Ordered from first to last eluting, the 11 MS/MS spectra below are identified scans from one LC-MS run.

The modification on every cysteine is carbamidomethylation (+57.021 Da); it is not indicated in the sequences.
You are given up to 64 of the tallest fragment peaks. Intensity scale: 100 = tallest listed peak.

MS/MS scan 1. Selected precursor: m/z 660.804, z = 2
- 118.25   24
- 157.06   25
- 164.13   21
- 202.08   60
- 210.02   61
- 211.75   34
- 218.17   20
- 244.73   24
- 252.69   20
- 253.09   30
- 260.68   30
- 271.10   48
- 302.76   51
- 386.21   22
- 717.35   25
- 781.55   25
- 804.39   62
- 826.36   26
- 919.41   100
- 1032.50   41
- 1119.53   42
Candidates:
#1 NSSIDSGEAEVGR (confidence 90%)
Fragment matches: 202.08 [b2], 271.10 [b3-H2O], 717.35 [y7], 804.39 [y8], 919.41 [y9], 1032.50 [y10], 1119.53 [y11]

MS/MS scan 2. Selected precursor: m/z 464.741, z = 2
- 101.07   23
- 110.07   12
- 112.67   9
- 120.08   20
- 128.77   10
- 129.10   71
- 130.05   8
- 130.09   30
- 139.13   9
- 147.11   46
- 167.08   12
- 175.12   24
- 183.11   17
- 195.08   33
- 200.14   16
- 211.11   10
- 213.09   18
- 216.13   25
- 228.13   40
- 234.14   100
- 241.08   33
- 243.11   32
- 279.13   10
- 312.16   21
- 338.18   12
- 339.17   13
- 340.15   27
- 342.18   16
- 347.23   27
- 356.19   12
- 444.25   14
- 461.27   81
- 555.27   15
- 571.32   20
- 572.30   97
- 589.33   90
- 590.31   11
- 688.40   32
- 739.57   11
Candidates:
#1 [Gln->pyro-Glu]-QEVQNLSK (confidence 99%)
Source protein: Dihydropyrimidinase-related protein 3 (Dpysl3, Q62952)
Fragment matches: 101.07 [Q immonium], 129.10 [y1-H2O], 130.09 [y1-NH3], 147.11 [y1], 200.14 [int VQ-CO], 213.09 [a2], 216.13 [y2-H2O], 228.13 [int VQ], 234.14 [y2], 241.08 [b2], 243.11 [int QN], 312.16 [a3], 340.15 [b3], 342.18 [int VQN], 347.23 [y3], 356.19 [int QNL], 444.25 [y4-NH3], 461.27 [y4], 571.32 [y5-H2O], 572.30 [y5-NH3], 589.33 [y5], 688.40 [y6]

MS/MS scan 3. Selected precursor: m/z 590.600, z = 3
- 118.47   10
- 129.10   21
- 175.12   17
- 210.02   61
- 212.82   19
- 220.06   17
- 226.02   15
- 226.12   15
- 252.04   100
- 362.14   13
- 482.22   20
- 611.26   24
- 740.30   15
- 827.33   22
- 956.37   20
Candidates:
#1 VKDM[Oxidation]VPQESEEFCR (confidence 90%)
Fragment matches: 175.12 [y1], 362.14 [y5-NH3^2], 482.22 [y3], 611.26 [y4], 740.30 [y5], 827.33 [y6], 956.37 [y7]

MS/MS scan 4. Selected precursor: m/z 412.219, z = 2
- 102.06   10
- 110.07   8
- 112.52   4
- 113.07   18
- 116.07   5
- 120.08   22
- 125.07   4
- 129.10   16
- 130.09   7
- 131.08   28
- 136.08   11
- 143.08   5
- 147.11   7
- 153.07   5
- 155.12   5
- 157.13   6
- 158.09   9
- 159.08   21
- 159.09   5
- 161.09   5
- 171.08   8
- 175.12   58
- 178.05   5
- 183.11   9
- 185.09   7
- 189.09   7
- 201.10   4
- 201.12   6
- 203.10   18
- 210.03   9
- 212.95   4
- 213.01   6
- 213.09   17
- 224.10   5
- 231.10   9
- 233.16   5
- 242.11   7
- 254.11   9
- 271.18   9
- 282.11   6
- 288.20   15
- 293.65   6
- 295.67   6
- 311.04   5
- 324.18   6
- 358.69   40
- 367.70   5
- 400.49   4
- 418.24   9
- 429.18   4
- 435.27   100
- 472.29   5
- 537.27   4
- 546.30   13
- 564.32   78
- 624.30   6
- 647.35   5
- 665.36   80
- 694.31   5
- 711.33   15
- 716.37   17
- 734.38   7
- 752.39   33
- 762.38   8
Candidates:
#1 ASTEFLR (confidence 99%)
Fragment matches: 102.06 [E immonium], 120.08 [F immonium], 131.08 [a2], 158.09 [y1-NH3], 159.08 [b2], 161.09 [int ST-CO], 171.08 [int ST-H2O], 175.12 [y1], 189.09 [int ST], 203.10 [int TE-CO], 213.09 [int TE-H2O], 231.10 [int TE], 242.11 [b3-H2O], 271.18 [y2-NH3], 288.20 [y2], 324.18 [y5-H2O^2], 367.70 [y6-H2O^2], 418.24 [y3-NH3], 435.27 [y3], 546.30 [y4-H2O], 564.32 [y4], 647.35 [y5-H2O], 665.36 [y5], 734.38 [y6-H2O], 752.39 [y6]

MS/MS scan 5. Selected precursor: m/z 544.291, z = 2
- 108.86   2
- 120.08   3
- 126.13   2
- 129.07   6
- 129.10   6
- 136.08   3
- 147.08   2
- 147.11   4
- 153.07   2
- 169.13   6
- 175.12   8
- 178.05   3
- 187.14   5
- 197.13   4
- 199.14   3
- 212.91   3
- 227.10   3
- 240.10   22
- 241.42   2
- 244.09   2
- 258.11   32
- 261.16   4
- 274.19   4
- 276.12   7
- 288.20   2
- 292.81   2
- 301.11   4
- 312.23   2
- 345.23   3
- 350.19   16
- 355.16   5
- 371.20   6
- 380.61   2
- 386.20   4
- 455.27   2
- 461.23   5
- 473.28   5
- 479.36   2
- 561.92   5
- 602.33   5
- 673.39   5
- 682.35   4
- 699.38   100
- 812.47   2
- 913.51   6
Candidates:
#1 SSTIPEQLGR (confidence 99%)
Fragment matches: 147.08 [a2], 175.12 [y1], 227.10 [int PE], 258.11 [b3-H2O], 276.12 [b3], 345.23 [y3], 350.19 [y6^2], 355.16 [int PEQ], 455.27 [y4-H2O], 473.28 [y4], 602.33 [y5], 682.35 [y6-NH3], 699.38 [y6], 812.47 [y7], 913.51 [y8]

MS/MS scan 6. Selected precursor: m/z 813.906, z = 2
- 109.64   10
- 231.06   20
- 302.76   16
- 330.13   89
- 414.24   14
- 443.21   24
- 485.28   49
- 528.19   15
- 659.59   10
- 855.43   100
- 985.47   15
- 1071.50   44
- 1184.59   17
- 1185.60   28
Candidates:
#1 DDVILSEPSADAPAAR (confidence 90%)
Source protein: Integral membrane protein 2B (Itm2b, Q5XIE8)
Fragment matches: 231.06 [b2], 330.13 [b3], 414.24 [y4], 443.21 [b4], 485.28 [y5], 855.43 [y9], 1071.50 [y11], 1184.59 [y12]

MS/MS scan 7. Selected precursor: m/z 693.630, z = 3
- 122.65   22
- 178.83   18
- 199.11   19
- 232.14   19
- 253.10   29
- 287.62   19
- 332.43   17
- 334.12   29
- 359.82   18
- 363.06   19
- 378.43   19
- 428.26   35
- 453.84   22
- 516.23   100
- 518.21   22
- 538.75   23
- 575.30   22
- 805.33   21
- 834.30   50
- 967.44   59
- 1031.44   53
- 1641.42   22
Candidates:
#1 WM[Oxidation]QGAEDLTPEDDM[Oxidation]PVGR (confidence 90%)
Fragment matches: 199.11 [int TP], 232.14 [y2], 334.12 [b2], 428.26 [y4], 516.23 [y9^2], 575.30 [y5], 834.30 [b7], 967.44 [y9-CH4SO], 1031.44 [y9]

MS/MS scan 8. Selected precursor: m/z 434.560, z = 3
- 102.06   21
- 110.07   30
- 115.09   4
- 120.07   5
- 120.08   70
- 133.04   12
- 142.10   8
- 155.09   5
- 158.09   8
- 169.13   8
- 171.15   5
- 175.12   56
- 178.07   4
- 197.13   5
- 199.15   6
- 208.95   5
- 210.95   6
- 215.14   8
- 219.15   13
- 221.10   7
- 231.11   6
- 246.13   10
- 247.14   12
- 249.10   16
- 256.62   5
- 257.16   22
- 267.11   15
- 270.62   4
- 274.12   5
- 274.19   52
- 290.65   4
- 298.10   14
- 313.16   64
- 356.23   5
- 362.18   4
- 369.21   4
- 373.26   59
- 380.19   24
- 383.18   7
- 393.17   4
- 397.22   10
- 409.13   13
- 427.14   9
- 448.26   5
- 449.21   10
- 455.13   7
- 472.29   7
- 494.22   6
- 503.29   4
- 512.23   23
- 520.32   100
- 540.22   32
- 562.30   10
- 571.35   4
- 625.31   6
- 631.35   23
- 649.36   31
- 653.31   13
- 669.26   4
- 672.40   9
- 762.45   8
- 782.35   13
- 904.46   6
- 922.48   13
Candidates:
#1 LEHCIEFVVR (confidence 99%)
Fragment matches: 102.06 [E immonium], 110.07 [H immonium], 120.08 [F immonium], 133.04 [C(cam) immonium], 158.09 [y1-NH3], 171.15 [int VV-CO], 175.12 [y1], 199.15 [int VV], 215.14 [a2], 219.15 [int FV-CO], 246.13 [int CI-CO], 247.14 [int FV], 249.10 [int EH-H2O], 257.16 [y2-NH3], 267.11 [int EH], 270.62 [b4^2], 274.12 [int CI], 274.19 [y2], 298.10 [int HC], 356.23 [y3-NH3], 362.18 [b3-H2O], 373.26 [y3], 380.19 [b3], 409.13 [int EHC-H2O], 427.14 [int EHC], 503.29 [y4-NH3], 512.23 [a4], 520.32 [y4], 540.22 [b4], 625.31 [a5], 631.35 [y5-H2O], 649.36 [y5], 653.31 [b5], 762.45 [y6], 782.35 [b6], 904.46 [y7-H2O], 922.48 [y7]

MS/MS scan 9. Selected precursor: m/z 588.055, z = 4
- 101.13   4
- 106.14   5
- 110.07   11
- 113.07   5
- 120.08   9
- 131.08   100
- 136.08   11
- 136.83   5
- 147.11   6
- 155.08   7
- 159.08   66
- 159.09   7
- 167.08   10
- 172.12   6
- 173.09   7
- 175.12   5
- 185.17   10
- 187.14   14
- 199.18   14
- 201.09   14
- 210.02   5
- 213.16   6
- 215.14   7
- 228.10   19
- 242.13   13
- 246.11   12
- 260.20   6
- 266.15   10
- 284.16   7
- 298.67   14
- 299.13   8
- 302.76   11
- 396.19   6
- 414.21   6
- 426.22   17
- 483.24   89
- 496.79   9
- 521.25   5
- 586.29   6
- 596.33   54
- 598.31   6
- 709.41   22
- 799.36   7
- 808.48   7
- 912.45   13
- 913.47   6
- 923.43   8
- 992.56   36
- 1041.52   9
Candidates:
#1 SASAEAANEIHYIPSVLIGGHGR (confidence 90%)
Fragment matches: 110.07 [H immonium], 131.08 [a2], 136.08 [Y immonium], 159.08 [b2], 173.09 [int AE-CO], 175.12 [y1], 185.17 [int VL-CO], 201.09 [int AE], 213.16 [int VL], 228.10 [b3-H2O], 242.13 [y5^2], 246.11 [b3], 266.15 [int PSV-H2O], 284.16 [int PSV], 298.67 [y6^2], 299.13 [b4-H2O], 426.22 [y4], 483.24 [y5], 496.79 [y10^2], 596.33 [y6], 709.41 [y7], 808.48 [y8], 992.56 [y10]

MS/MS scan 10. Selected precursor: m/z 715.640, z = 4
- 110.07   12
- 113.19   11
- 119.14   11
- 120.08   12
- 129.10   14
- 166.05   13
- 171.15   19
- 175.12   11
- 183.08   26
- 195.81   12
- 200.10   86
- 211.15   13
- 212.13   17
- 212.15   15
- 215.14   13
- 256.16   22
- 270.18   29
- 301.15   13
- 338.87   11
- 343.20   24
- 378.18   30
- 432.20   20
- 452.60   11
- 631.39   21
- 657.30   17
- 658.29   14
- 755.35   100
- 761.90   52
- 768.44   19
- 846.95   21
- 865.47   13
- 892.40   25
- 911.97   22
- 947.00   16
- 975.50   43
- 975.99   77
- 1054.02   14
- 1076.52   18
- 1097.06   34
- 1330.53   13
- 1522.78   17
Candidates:
#1 AQLGVVVSGVGAEGLPLHVALHPPEPCR (confidence 90%)
Fragment matches: 110.07 [H immonium], 175.12 [y1], 183.08 [b2-NH3], 200.10 [b2], 256.16 [int GVV], 270.18 [int LGV], 343.20 [int VVSG], 378.18 [y6^2], 432.20 [y3], 631.39 [int PLHVAL], 658.29 [y5], 755.35 [y6], 761.90 [y13^2], 846.95 [y15^2], 892.40 [y7], 947.00 [y17^2], 975.50 [y18^2], 975.99 [y18^2 13C], 1076.52 [y9], 1097.06 [y21^2], 1522.78 [y13]

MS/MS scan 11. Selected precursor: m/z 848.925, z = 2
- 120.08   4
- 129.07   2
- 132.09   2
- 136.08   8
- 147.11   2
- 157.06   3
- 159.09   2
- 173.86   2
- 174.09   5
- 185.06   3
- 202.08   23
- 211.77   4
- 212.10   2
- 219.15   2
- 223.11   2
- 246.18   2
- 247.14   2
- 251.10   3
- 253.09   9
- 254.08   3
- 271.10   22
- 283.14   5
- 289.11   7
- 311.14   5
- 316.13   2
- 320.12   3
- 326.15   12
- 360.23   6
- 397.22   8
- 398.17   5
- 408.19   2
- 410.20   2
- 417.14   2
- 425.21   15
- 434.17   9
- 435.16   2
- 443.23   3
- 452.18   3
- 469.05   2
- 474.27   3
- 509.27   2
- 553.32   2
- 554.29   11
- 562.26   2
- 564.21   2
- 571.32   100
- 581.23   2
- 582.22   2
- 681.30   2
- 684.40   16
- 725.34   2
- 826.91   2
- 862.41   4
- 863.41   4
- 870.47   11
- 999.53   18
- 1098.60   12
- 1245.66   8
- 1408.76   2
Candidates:
#1 NSSYFVEWIPNNVK (confidence 90%)
Fragment matches: 120.08 [F immonium], 136.08 [Y immonium], 147.11 [y1], 159.09 [W immonium], 174.09 [a2], 185.06 [b2-NH3], 202.08 [b2], 212.10 [int PN], 219.15 [int FV-CO], 223.11 [int SY-CO], 246.18 [y2], 247.14 [int FV], 251.10 [int SY], 271.10 [b3-H2O], 283.14 [int YF-CO], 289.11 [b3], 311.14 [int YF], 316.13 [int EW], 326.15 [int PNN], 360.23 [y3], 398.17 [int SYF], 425.21 [int PNNV], 434.17 [b4-H2O], 435.16 [b4-NH3], 452.18 [b4], 474.27 [y4], 554.29 [y5-NH3], 562.26 [int FVEW], 571.32 [y5], 581.23 [b5-H2O], 582.22 [b5-NH3], 681.30 [b6-NH3], 684.40 [y6], 870.47 [y7], 999.53 [y8], 1098.60 [y9], 1245.66 [y10]

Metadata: Organisms in this study: Mus musculus and Rattus norvegicus. Sample details: genotype: T178B knockdown (shRNA); treatment: affinity purification with anti-PTPRS; method: Q Exactive HF-X, HCD top25. Digestion protease: trypsin.